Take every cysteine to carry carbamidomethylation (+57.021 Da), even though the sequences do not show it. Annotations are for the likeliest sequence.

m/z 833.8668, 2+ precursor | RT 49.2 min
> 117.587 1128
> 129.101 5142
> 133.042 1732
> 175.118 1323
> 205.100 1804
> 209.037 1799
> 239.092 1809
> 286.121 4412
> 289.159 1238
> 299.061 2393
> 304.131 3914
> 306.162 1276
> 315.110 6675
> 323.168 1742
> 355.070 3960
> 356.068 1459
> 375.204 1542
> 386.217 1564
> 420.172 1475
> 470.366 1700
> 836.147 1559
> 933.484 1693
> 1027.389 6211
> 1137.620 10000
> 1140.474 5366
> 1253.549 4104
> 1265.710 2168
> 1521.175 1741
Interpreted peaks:
| m/z | ion |
|---|---|
| 315.110 | b3 |
| 1027.389 | y10 |
| 1140.474 | y11 |
| 1253.549 | y12 |
| 133.042 | C(cam) immonium |
| 175.118 | y1 |
| 289.159 | y3 |
Match: GPCVIISSSGMCEGGR
Posterior probability: 90%
Not ruled out: none found
Mass error: -4.9 ppm; Explained intensity: 33%; Backbone bonds with an ion: 6 of 15; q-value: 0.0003; From protein: Putative RNA-metabolising metallo-beta-lactamase (NITMOv2_0242, A0A0K2G6T0); Location: 333-348; Precursor neutral mass: 1665.719 Da; Order taken from the database: G1-C3, S7-E13

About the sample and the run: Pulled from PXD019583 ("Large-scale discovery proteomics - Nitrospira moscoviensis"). The sample was prepared from Nitrospira moscoviensis. Conditions of this sample: run type: fraction series; strain: M-1; genome: NZ_CP011801.1; material: cells; medium: NOB mineral salts medium with nitrite; setting: membrane bioreactor, steady state; extract: soluble protein fraction, high pH reversed-phase fractionated; fraction: high pH fraction 5. Peptides were generated by digestion with trypsin. Which instrument? Q Exactive.